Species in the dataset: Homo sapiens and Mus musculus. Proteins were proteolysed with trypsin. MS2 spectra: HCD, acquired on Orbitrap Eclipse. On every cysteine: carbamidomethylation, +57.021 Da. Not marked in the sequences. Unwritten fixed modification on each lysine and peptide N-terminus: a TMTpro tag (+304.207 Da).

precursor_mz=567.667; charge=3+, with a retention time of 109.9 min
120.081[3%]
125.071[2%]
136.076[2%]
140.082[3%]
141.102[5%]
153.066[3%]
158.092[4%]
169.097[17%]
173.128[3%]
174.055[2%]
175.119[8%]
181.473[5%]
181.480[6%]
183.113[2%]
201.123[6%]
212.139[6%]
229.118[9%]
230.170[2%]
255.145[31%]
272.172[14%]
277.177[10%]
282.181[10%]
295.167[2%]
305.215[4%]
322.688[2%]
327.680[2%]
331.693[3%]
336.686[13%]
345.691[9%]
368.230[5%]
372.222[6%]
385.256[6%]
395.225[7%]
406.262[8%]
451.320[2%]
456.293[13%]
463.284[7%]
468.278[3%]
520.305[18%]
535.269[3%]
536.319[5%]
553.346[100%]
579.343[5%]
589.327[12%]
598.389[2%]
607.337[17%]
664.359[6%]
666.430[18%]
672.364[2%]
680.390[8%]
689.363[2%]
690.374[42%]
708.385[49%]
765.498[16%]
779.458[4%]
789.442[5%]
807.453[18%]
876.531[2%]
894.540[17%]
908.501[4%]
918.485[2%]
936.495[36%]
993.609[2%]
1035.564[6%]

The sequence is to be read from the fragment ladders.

The precursor ion at m/z 567.667 carries charge 3+, so its neutral mass is 1699.979 Da.

y series, read from the C-terminus, starting from water plus a proton (19.018):
y1 175.119: +156.101 = R
y2 272.172: +97.053 = P
y3 385.256: +113.084 = L/I
y4 456.293: +71.037 = A
y5 553.346: +97.053 = P
y6 666.430: +113.084 = L/I
y7 765.498: +99.068 = V
y8 894.540: +129.042 = E
y9 993.609: +99.069 = V
The gap from the last y ion to the whole peptide (MH+) is 707.38, which corresponds to a gap of unknown composition

Start at 1.007 (a proton) and follow the b series from the N-terminus:
b1 406.262: +405.255 = T with the terminal +304.21
b2 463.284: +57.022 = G
b3 520.305: +57.021 = G
b4 607.337: +87.032 = S
b5 708.385: +101.048 = T
b6 807.453: +99.068 = V
b7 936.495: +129.042 = E
b8 1035.564: +99.069 = V

The match is the peptide TGGSTVEVIPALPR. Its calculated mass is 1699.979 Da. Note that the steps do not separate L from I.

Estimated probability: 0.99
Identified fragments:
y1: 175.119
y2: 272.172
y3: 385.256
y4: 456.293
y5: 553.346
y5²⁺: 277.177
y6: 666.430
y7: 765.498
y8: 894.540
y9: 993.609
b1: 406.262
b2: 463.284
b3: 520.305
b4: 607.337
b5: 708.385
b6: 807.453
b7: 936.495
b8: 1035.564
y1-NH3: 158.092
y2-NH3: 255.145
y3-NH3: 368.230
y5-NH3: 536.319
y8-H2O: 876.531
b4-H2O: 589.327
b5-H2O: 690.374
b6-H2O: 789.442
b7-H2O: 918.485
a4: 579.343
a5: 680.390
a6: 779.458
a7: 908.501
int. PA-CO: 141.102
int. PA: 169.097
int. TV-CO: 173.128
int. TV-H2O: 183.113
int. TV: 201.123
int. VE: 229.118
int. IPA: 282.181
tag ion: 305.215